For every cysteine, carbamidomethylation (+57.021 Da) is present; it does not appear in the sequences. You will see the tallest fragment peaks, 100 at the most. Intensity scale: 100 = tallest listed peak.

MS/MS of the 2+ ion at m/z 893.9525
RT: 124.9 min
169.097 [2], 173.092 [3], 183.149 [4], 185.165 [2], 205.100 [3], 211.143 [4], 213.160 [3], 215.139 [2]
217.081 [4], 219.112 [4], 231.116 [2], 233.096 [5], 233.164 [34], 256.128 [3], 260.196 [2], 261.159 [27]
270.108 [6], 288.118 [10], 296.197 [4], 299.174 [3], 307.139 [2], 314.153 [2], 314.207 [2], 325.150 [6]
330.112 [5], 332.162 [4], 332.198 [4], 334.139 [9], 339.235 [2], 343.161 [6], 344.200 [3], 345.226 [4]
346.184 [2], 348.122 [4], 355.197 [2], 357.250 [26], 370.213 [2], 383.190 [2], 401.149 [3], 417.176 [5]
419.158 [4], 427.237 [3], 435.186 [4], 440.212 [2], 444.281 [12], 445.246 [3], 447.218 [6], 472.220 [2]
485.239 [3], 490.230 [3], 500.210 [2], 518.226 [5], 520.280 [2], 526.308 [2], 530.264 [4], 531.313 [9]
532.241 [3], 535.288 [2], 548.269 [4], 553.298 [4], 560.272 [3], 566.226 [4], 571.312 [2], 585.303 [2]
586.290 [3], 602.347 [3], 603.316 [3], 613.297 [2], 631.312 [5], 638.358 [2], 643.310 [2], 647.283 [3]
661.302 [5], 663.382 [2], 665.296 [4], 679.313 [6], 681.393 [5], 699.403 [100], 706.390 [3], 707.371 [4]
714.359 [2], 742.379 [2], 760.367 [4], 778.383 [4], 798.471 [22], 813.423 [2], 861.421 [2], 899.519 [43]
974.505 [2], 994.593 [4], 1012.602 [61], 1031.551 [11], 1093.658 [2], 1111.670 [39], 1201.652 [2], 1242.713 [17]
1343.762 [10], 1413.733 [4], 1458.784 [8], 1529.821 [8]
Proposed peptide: no peptide assigned
Measured neutral mass: 1785.890 Da

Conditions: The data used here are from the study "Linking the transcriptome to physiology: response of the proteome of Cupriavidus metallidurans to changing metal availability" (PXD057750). organism=Cupriavidus metallidurans CH34. Ultrasonication, ultracentrifugation into soluble and membrane fractions, SP3 digestion with trypsin/Lys-C, C18 cleanup; 180 min nanoLC gradient, Orbitrap Exploris 480 with FAIMS, label-free. Recorded for this sample: medium: Tris-buffered mineral salt medium with sodium gluconate. Protein digestion was performed with trypsin. MS/MS on Orbitrap Exploris 480, fragmentation by HCD.